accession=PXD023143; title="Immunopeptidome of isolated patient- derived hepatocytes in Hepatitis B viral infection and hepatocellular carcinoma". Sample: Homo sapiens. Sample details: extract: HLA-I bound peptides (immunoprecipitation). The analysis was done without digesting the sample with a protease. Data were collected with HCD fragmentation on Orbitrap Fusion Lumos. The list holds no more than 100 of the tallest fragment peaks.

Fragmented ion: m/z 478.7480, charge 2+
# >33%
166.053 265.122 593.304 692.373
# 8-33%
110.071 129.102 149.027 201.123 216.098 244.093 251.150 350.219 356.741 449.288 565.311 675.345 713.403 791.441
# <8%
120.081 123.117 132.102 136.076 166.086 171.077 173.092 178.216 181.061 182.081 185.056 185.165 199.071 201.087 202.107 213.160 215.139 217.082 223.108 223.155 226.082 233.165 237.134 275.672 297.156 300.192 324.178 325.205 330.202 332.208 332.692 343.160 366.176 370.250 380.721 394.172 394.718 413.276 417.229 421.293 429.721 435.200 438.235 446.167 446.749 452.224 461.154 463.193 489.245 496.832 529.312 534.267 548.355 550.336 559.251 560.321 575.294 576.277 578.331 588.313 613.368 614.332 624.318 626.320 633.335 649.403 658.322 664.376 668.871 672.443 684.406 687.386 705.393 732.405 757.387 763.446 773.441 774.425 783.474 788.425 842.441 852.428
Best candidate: NEVHLVVM[Oxidation]
ID confidence: firm
Mods: oxidation on M8
Chemical formula: C41H69N11O13S
Mass error: +1.8 ppm
Backbone bonds with an ion: 6 of 7
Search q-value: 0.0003
Protein match: E3 ubiquitin-protein ligase UBR4 (UBR4, Q5T4S7)
Species: Homo sapiens
Stretches of unproven order: H4-L5
Peak labels:
- imm(H), 110.071
- y1, 166.053
- int LV-CO, 185.165
- y2-CH4SO, 201.123
- int LV, 213.160
- a2, 216.098
- int HL-CO, 223.155
- b2-H2O, 226.082
- int VH, 237.134
- b2, 244.093
- int HL, 251.150
- y2, 265.122
- b5++, 297.156
- y3-CH4SO, 300.192
- b3, 343.160
- int VHL, 350.219
- int EVH, 366.176
- y4-CH4SO, 413.276
- parent-CH4SO++, 446.749
- int VHLV, 449.288
- b4-NH3, 463.193
- y5-CH4SO, 550.336
- a5, 565.311
- b5-H2O, 575.294
- b5-NH3, 576.277
- b5, 593.304
- y5, 614.332
- y6-CH4SO, 649.403
- a6, 664.376
- b6-NH3, 675.345
- b6, 692.373
- y6, 713.403
- a7, 763.446
- b7, 791.441
- y7, 842.441